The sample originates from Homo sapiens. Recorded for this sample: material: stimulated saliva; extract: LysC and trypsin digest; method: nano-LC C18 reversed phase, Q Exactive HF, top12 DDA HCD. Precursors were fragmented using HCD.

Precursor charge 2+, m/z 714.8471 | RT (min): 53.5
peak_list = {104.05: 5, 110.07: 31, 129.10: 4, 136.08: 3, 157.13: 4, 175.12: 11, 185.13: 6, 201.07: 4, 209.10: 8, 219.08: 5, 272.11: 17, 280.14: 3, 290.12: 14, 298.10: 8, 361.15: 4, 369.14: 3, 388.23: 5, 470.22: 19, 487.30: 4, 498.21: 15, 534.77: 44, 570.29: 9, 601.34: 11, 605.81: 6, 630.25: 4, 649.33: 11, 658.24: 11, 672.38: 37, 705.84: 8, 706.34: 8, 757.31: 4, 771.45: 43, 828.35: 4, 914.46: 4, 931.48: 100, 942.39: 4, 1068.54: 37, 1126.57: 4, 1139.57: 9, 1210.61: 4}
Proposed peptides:
1) MSAAHC[+57.0215]VANVNVR, probability 99%
Modified residues: carbamidomethylation on C6
Explained intensity: 96%
Backbone bonds with an ion: 11 of 12
From protein: Neutrophil elastase (ELANE, P08246)
Residues: 66-78
Taxon: Homo sapiens
Measured neutral mass: 1427.680 Da
Labelled peaks: 104.05 (immonium M); 110.07 (immonium H); 175.12 (y1); 201.07 (b2-H2O); 209.10 (int(AH)); 219.08 (b2); 272.11 (b3-H2O); 280.14 (int(AAH)); 290.12 (b3); 298.10 (int(HC[+57.0215])); 361.15 (b4); 369.14 (int(AHC[+57.0215])); 388.23 (y3); 470.22 (a5); 487.30 (y4); 498.21 (b5); 534.77 (y9^2+); 570.29 (y10^2+); 601.34 (y5); 605.81 (y11^2+); 630.25 (a6); 649.33 (y12^2+); 658.24 (b6); 672.38 (y6); 705.84 (precursor-H2O^2+); 706.34 (precursor-NH3^2+); 757.31 (b7); 771.45 (y7); 828.35 (b8); 914.46 (y8-NH3); 931.48 (y8); 942.39 (b9); 1068.54 (y9); 1139.57 (y10); 1210.61 (y11)